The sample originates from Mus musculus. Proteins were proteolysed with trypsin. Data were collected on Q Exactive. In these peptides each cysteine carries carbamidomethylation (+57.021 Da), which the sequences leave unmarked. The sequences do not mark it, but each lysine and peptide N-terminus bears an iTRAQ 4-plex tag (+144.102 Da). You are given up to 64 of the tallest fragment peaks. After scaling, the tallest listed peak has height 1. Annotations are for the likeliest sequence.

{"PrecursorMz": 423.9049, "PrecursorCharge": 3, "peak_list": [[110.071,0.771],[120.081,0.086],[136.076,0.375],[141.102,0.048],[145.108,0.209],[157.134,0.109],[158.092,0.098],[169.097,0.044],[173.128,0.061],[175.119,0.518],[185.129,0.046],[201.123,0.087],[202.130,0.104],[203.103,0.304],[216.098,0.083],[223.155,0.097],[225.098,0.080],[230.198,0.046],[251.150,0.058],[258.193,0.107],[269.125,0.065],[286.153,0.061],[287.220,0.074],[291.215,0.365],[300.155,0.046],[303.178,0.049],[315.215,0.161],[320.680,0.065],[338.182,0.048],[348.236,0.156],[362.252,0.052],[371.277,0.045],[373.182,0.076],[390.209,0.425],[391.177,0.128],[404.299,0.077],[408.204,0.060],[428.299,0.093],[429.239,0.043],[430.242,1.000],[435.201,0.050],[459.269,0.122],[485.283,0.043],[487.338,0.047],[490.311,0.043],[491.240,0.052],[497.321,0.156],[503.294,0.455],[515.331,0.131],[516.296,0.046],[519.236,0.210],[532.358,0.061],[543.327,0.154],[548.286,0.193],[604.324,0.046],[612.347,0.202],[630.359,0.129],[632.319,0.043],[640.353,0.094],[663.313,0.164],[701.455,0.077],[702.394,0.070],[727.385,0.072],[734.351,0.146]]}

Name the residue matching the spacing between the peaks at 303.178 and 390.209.
The residue matching the gap of 87.031 is serine (S), residue mass 87.032.

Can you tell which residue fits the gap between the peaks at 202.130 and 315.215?
Observed difference: 113.085. Matching residue: leucine or isoleucine (L/I). Residue mass: 113.084.

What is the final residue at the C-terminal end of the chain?
Arginine, written R.

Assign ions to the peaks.
110.07 → imm H
145.11 → cleaved tag
158.09 → y1-NH3
173.13 → internal IS-CO
175.12 → y1
201.12 → internal IS
202.13 → b1
216.10 → internal SQ
223.16 → internal HI-CO
225.10 → internal SH
251.15 → internal HI
286.15 → y2-NH3
287.22 → a2
303.18 → y2
315.22 → b2
320.68 → y5²⁺
338.18 → internal ISH
373.18 → y3-NH3
390.21 → y3
430.24 → b3
485.28 → y4-H2O
503.29 → y4
515.33 → a4
543.33 → b4
612.35 → b5-H2O
630.36 → b5
640.35 → y5
727.39 → y6

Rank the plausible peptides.
1. GLDISHISQR - 99%

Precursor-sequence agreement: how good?
The theoretical value, m/z 423.9059, yields a relative error of -2.4 ppm.